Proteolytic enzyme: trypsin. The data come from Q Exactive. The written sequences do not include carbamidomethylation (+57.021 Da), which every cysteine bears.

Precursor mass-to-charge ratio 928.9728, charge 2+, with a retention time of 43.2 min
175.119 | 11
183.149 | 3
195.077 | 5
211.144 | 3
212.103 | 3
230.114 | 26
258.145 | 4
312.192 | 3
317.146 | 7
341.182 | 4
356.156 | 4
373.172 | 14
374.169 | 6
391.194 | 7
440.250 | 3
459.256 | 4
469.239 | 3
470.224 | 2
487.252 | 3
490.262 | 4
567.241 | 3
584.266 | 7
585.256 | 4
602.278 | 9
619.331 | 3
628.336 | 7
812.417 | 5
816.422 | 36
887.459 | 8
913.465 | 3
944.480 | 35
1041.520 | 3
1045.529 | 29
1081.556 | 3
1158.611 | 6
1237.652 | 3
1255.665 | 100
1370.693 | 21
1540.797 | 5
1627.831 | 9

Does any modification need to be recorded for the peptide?
No, none.

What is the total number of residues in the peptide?
Residue count: 18.

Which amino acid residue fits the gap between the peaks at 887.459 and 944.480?
The two peaks differ by 57.021; this matches glycine (G), residue mass 57.021.

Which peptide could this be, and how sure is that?
TQSGLDPLTGAPTQVTDR
Assignment confidence: secure

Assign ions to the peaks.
{"y1": 175.119, "int PL-CO": 183.149, "int PL": 211.144, "b2-H2O": 212.103, "b2": 230.114, "int SGL": 258.145, "int PLT": 312.192, "b3": 317.146, "b4-H2O": 356.156, "int SGLD": 373.172, "b4": 374.169, "y3": 391.194, "int PLTGA": 440.250, "a5": 459.256, "b5-H2O": 469.239, "b5-NH3": 470.224, "b5": 487.252, "y4": 490.262, "b6-H2O": 584.266, "b6-NH3": 585.256, "b6": 602.278, "y12-H2O++": 619.331, "y12++": 628.336, "b8": 812.417, "y7": 816.422, "y8": 887.459, "b9": 913.465, "y9": 944.480, "b11": 1041.520, "y10": 1045.529, "y11": 1158.611, "y12-H2O": 1237.652, "y12": 1255.665, "y13": 1370.693, "y15": 1540.797, "y16": 1627.831}

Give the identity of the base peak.
The peak at m/z 1255.665 is y12: the last 12 residues (PLTGAPTQVTDR), charge 1+.